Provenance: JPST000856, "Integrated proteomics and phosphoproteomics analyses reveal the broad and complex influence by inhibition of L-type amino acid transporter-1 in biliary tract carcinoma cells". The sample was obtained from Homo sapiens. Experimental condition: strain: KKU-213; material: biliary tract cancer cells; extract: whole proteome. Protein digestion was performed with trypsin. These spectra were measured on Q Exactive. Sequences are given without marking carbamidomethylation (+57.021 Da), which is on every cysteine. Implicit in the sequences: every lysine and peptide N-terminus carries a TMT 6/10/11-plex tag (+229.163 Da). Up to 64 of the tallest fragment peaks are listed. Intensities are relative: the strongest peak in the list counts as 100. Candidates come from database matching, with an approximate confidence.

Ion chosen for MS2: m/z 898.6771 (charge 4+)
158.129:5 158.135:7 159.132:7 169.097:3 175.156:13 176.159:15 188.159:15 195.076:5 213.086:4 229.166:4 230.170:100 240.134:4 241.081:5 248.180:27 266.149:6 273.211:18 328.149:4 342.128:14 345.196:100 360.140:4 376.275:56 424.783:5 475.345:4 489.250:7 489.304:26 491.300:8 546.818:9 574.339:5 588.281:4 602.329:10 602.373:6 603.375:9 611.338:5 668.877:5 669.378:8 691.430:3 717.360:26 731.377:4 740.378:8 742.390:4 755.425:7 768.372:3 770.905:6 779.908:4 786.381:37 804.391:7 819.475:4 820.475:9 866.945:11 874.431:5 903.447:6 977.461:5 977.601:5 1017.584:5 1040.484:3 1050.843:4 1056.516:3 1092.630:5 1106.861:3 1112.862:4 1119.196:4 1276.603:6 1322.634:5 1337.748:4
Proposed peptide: N[Deamidated]GS[Phospho]LDSPGKQDTEEDEEEDEKDK
Posterior probability: 90%
Elemental formula: C134[13C]16H240N31[15N]4O63P
Matched intensity: 61%
Backbone bonds with an ion: 10 of 22
Species: Homo sapiens
Observed mass: 3590.679 Da
Residues the ladder does not order: G2-S6, P7-D11, T12-D15
Matched peaks: 230.17: cleaved tag, 342.13: int TEE-H2O, 345.20: b1+, 360.14: int TEE, 376.28: y1+, 424.78: y3++, 489.30: y4++, 491.30: y2+, 546.82: y5++, 602.33: y6-H2O++, 611.34: y6++, 717.36: int DEKD, 731.38: y8-H2O++, 740.38: y8++, 755.43: int PGKQD, 770.91: b11-H3PO4++, 786.38: b6-H3PO4+, 903.45: y17+++, 977.46: y12++, 977.60: y4+, 1092.63: y5+